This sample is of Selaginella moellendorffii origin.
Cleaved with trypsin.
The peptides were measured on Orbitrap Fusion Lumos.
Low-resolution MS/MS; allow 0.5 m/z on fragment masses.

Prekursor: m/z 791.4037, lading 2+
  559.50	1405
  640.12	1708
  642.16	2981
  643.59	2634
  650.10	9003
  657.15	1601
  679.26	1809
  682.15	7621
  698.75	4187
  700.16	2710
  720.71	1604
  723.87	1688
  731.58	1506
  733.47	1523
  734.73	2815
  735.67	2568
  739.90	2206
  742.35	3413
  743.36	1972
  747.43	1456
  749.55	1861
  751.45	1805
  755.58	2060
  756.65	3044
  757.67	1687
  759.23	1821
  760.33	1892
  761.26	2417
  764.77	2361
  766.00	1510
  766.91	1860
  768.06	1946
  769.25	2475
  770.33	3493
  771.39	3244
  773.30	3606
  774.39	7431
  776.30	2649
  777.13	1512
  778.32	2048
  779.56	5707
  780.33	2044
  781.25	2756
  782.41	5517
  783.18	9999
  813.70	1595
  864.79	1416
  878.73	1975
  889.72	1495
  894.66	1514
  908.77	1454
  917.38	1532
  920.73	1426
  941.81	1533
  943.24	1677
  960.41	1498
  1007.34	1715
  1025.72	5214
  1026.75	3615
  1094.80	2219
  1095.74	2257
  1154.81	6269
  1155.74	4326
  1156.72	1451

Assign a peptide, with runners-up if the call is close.
1. VSLKEFESIEGTDK, probability 0.99

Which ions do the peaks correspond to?
749.55 [y7], 1025.72 [y9], 1154.81 [y10], 698.75 [y12++], 742.35 [y13++], 782.41 [p-H2O++], 1026.75 [y9 M+1], 1155.74 [y10 M+1]

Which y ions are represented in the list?
y7, y9, y10, y12 and y13.

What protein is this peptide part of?
Uncharacterized protein (SELMODRAFT_24001, D8SAV1), residues 199 to 212 (other genes whose proteins hold it: 2).